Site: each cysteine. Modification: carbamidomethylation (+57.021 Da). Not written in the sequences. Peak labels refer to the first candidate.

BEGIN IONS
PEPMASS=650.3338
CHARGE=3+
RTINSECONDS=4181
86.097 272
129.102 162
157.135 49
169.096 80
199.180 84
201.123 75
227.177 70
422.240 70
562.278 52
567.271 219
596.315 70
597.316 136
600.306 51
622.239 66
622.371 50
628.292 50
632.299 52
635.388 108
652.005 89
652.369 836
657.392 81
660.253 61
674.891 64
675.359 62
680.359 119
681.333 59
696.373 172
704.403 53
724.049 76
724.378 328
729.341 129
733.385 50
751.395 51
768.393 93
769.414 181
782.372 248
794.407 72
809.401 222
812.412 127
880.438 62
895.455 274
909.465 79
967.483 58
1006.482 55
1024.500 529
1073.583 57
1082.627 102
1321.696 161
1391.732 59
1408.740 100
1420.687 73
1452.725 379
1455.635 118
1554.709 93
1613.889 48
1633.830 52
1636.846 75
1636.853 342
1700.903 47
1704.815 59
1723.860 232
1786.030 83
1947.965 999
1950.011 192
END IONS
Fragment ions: 1024.500 y9; 86.097 Imm-L/I; 809.401 y6; 567.271 y4; 129.102 y1-H2O; 597.316 b6; 812.412 b8; 680.359 y5; 199.180 a2; 909.465 y17-H2O²⁺; 794.407 b8-H2O; 227.177 b2; 880.438 y7; 1704.815 y16-H2O; 967.483 y8; 1006.482 y9-H2O
Leading candidate: LLGSEPNTLGSAELYQEK
Probability correct: 70%
Other contenders: LIGSEPNTLGSAELYQEK (30%)

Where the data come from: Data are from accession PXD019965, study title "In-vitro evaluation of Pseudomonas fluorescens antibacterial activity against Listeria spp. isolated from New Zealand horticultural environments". Sample: Pseudomonas fluorescens. Conditions of this sample: material: cells; medium: BHI broth; time: 24 h growth; extract: whole-cell lysate, tryptic digest. The peptides result from digestion with trypsin. Data acquired on TripleTOF 6600.